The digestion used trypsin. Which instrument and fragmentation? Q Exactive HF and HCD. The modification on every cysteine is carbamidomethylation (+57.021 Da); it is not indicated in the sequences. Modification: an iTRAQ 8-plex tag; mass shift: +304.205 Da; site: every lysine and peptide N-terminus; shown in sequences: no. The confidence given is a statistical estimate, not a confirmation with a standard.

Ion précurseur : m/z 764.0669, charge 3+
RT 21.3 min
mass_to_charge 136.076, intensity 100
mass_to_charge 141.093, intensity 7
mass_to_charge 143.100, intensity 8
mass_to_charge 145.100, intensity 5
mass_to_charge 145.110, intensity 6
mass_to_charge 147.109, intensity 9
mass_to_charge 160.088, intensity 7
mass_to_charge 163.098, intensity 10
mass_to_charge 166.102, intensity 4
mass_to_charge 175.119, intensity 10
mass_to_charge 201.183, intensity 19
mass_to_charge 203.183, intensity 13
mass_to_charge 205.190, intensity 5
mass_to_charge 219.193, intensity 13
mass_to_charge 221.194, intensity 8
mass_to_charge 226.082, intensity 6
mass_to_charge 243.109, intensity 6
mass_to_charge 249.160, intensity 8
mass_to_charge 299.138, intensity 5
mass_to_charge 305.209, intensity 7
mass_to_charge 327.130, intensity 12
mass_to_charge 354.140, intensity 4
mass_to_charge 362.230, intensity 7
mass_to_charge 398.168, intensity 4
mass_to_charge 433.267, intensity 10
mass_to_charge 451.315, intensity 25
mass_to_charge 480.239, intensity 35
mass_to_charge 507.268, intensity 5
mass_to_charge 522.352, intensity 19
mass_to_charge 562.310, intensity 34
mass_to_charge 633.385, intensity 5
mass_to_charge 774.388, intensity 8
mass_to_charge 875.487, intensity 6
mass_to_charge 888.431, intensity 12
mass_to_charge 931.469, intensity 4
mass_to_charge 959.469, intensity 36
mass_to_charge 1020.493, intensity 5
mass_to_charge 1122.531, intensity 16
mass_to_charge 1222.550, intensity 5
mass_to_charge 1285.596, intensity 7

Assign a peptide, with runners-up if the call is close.
GAEPDNAYYIQNQAK
Match probability: 0.99

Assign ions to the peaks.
{"451.315": "y1", "522.352": "y2", "362.230": "b1", "433.267": "b2", "562.310": "b3", "774.388": "b5", "888.431": "b6", "959.469": "b7", "1122.531": "b8", "1285.596": "b9", "633.385": "y3-NH3", "875.487": "y5-NH3", "931.469": "a7", "243.109": "internal QN", "299.138": "internal YY-CO", "327.130": "internal YY", "398.168": "internal AYY", "136.076": "immonium Y", "305.209": "whole tag"}

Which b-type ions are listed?
b1, b2, b3, b5, b6, b7, b8 and b9.